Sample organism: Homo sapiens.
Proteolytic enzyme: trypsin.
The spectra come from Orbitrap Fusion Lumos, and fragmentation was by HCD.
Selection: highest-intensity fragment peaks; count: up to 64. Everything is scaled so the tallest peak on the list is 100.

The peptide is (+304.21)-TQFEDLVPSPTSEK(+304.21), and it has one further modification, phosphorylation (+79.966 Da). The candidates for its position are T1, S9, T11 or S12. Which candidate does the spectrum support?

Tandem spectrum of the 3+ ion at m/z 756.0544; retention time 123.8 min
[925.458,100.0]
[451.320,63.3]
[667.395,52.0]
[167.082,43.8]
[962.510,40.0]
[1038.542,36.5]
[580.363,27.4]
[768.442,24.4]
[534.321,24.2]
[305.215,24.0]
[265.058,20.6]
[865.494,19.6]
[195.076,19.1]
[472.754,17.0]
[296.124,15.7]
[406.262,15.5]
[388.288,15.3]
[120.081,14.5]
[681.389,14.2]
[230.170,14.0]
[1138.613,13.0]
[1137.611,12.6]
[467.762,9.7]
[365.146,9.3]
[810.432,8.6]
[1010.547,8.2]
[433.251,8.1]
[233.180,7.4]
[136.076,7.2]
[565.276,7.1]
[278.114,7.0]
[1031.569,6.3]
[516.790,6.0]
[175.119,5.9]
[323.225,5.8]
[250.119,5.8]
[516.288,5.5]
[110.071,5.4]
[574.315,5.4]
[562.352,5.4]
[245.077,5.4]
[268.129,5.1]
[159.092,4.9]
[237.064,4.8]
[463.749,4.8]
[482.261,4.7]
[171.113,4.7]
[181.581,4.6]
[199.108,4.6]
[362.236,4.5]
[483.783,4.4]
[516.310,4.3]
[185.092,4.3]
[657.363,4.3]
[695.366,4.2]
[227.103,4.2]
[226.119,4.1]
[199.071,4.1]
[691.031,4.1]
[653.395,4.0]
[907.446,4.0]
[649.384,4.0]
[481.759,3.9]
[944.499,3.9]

(+304.21)-TQFEDLVPS(+79.97)PTSEK(+304.21), with S9 as the site. Checked against y5^2 at 433.251, y4 at 768.442 and y5 at 865.494: S9 fits, no fit for T11. Supporting ion data: y3 at 667.395, y4 at 768.442 and y5 at 865.494. Fit: S9, not S12. For b2 at 534.321, b5 at 925.458 and b6 at 1038.542, S9 gives a match and placement on T1 gives none.

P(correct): 99%
Explained peaks: y1 (451.320) | y2 (580.363) | y3 (667.395) | y4 (768.442) | y5 (865.494) | y5^2 (433.251) | y7^2 (565.276) | b1 (406.262) | b2 (534.321) | b3 (681.389) | b4 (810.432) | b5 (925.458) | b6 (1038.542) | b7 (1137.611) | y2-18 (562.352) | y3-18 (649.384) | y6-98^2 (467.762) | y7-98 (1031.569) | y7-98^2 (516.288) | b2-18 (516.310) | b5-18 (907.446) | a3 (653.395) | a6 (1010.547) | int. PT-28 (171.113) | int. PT (199.108) | int. PS(+79.97)-28 (237.064) | int. ED (245.077) | int. PS(+79.97) (265.058) | Imm-F (120.081) | tag ion (305.215) | y7-98^2 iso1 (516.790) | b7 iso1 (1138.613)